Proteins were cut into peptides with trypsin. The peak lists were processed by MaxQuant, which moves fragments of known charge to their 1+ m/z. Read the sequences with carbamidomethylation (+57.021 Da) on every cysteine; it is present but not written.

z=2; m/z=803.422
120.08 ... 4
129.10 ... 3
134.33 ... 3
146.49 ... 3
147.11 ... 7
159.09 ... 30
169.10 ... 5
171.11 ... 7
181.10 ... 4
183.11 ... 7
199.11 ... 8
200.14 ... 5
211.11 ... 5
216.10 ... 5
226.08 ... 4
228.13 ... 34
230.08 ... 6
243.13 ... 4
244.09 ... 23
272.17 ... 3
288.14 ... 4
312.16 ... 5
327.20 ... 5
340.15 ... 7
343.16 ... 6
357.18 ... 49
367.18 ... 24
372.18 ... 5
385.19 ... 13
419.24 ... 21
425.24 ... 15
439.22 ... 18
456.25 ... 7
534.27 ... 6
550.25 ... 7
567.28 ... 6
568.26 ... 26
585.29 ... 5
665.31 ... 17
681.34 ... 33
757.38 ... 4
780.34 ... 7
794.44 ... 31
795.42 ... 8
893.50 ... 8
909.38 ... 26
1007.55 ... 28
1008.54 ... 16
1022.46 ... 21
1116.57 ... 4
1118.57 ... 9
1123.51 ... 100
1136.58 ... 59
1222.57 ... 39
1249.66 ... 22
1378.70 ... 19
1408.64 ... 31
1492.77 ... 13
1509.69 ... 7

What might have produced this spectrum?
INELENVLLEYEK
Confidence: 99%
Other contenders: none close

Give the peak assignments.
m/z 129.10: y1-H2O
m/z 147.11: y1
m/z 200.14: a2
m/z 211.11: b2-NH3
m/z 216.10: int(NE-CO)
m/z 226.08: int(NE-H2O)
m/z 228.13: b2
m/z 243.13: int(EL)
m/z 244.09: int(NE)
m/z 327.20: int(NVL)
m/z 340.15: b3-NH3
m/z 343.16: int(ENV)
m/z 357.18: b3
m/z 372.18: int(ELE)
m/z 439.22: y3
m/z 550.25: y4-H2O
m/z 568.26: y4
m/z 681.34: y5
m/z 794.44: y6
m/z 893.50: y7
m/z 1007.55: y8
m/z 1118.57: y9-H2O
m/z 1136.58: y9
m/z 1249.66: y10
m/z 1378.70: y11
m/z 1492.77: y12

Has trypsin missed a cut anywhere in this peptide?
Missed cleavages: none.